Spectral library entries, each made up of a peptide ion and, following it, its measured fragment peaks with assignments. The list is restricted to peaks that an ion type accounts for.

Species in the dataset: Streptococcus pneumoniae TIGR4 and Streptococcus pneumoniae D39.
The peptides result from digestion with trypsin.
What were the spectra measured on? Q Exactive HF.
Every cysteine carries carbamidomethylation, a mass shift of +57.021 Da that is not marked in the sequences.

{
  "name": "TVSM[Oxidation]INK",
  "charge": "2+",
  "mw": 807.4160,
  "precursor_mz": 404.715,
  "mz": [72.081, 74.061, 86.097, 129.104, 130.089, 147.113, 173.128, 183.112, 201.123, 228.135, 235.073, 244.129, 261.156, 348.159, 357.212, 374.237, 417.178, 544.308, 608.301],
  "intensity": [108, 73, 66, 208, 64, 99, 999, 13, 82, 23, 121, 30, 134, 31, 10, 47, 17, 92, 51],
  "annotation": ["V immonium", "a(1)", "L/I immonium", "y(1)-H2O", "y(1)-NH3", "y(1)", "a(2)", "b(2)-H2O", "b(2)", "int(IN)", "int(SM[Oxidation])", "y(2)-NH3", "y(2)", "int(SM[Oxidation]I)", "y(3)-NH3", "y(3)", "b(4)-H2O", "y(5)-CH4SO", "y(5)"]
}
Probability: 98%

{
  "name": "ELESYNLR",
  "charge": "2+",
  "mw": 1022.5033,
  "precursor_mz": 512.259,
  "mz": [84.045, 86.097, 102.055, 136.076, 175.119, 215.139, 225.123, 288.201, 385.220, 402.246, 565.306, 652.337, 781.372],
  "intensity": [94, 445, 207, 999, 287, 331, 115, 120, 75, 226, 118, 269, 91],
  "annotation": ["E-H2O immonium", "L/I immonium", "a(1)", "Y immonium", "y(1)", "a(2)", "b(2)-H2O", "y(2)", "y(3)-NH3", "y(3)", "y(4)", "y(5)", "y(6)"]
}
Probability: 99%